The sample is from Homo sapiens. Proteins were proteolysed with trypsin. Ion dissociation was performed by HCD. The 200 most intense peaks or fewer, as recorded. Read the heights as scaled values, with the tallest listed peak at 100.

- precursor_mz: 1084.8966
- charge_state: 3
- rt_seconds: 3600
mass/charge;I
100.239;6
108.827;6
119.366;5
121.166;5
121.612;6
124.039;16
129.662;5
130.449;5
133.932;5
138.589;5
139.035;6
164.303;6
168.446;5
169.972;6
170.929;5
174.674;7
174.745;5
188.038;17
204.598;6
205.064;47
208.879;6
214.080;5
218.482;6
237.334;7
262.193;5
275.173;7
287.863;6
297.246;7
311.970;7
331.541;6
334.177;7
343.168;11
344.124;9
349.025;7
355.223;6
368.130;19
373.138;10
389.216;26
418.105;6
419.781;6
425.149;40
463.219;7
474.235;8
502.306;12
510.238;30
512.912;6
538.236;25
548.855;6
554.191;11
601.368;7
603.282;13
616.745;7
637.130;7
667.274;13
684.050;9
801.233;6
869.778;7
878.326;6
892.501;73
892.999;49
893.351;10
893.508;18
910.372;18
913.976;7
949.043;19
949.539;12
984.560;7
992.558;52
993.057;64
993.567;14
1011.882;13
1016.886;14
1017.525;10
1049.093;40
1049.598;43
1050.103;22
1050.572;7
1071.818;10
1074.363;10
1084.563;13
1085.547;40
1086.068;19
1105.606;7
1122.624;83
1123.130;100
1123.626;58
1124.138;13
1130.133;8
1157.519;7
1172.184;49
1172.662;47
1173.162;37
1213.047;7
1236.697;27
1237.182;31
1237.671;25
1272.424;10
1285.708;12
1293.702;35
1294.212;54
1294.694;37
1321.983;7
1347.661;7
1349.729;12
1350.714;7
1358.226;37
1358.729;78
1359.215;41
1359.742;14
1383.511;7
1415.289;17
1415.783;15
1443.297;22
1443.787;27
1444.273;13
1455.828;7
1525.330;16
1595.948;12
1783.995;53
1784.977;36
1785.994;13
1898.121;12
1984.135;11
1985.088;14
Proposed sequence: GM(ox)YGIENEVFLSLPC(cam)ILNARGLTSVINQK
P(correct): 99%
Also possible: none
Modifications: oxidation on M2 and carbamidomethylation on C15 | Molecular formula: C143H234N38O44S2 | Theoretical neutral mass: 3251.6683 Da | Matched intensity: 60% | From protein: L-lactate dehydrogenase B chain (LDHB, P07195) | Protein positions: 280-308 | Protein's organism: Homo sapiens | Measured neutral mass: 3251.668 Da | Residues the ladder does not order: G1-M2, P14-S24, Q28-K29
Ion assignments: 1123.13 -> y20++ 13C, 1122.62 -> y20++, 1358.73 -> y24++ 13C, 892.50 -> y16++, 993.06 -> y18++ 13C, 1123.63 -> y20++ 13C2, 1294.21 -> y23++ 13C, 1784.00 -> y16, 992.56 -> y18++, 1172.18 -> y21++, 893.00 -> y16++ 13C, 205.06 -> b2, 1049.60 -> y19++ 13C, 425.15 -> b4, 1049.09 -> y19++, 1358.23 -> y24++, 1293.70 -> y23++, 510.24 -> a5, 1236.70 -> y22++, 1443.79 -> y26++ 13C, 389.22 -> y3, 538.24 -> b5, 1443.30 -> y26++, 1050.10 -> y19++ 13C2, 949.04 -> y17++, 368.13 -> b3, 910.37 -> b8, 893.51 -> y16++ 13C2, 1016.89 -> y27+++, 603.28 -> b6-CH4SO, 667.27 -> b6, 1124.14 -> y20++ 13C3, 949.54 -> y17++ 13C, 1349.73 -> y24-NH3++, 502.31 -> y4, 1984.14 -> y18, 373.14 -> int(ENE), 893.35 -> b8-NH3, 474.24 -> b5-CH4SO, 463.22 -> int(YGIE), 275.17 -> y2, 601.37 -> y5, 334.18 -> int(YGI)